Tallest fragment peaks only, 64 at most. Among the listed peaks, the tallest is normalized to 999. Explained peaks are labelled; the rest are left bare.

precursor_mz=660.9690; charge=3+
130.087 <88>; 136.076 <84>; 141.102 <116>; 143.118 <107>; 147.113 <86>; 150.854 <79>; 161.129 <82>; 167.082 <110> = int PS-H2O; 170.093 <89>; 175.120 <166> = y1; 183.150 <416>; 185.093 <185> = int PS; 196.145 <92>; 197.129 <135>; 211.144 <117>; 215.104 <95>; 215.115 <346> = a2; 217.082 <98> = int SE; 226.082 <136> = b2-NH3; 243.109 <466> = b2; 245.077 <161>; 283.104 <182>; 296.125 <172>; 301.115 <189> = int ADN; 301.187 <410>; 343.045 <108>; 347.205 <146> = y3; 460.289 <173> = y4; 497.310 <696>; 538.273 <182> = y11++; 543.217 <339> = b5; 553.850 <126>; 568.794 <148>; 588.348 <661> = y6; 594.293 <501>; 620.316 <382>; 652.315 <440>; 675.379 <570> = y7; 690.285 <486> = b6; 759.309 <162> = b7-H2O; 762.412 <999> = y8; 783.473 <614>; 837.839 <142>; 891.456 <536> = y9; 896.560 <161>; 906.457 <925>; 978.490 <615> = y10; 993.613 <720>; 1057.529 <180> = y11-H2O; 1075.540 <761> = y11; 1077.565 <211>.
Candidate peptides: {"[Carbamidomethyl]-NAADNFSEPSESSGAITAR": "70%"}

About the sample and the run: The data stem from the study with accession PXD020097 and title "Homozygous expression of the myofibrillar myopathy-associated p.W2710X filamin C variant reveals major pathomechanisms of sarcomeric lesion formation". The specimen is from Mus musculus. Experimental condition: material: soleus muscle fiber sarcoplasm, laser-microdissected; extract: tryptic digest. Proteins were cut into peptides with trypsin. What were the spectra measured on? Q Exactive.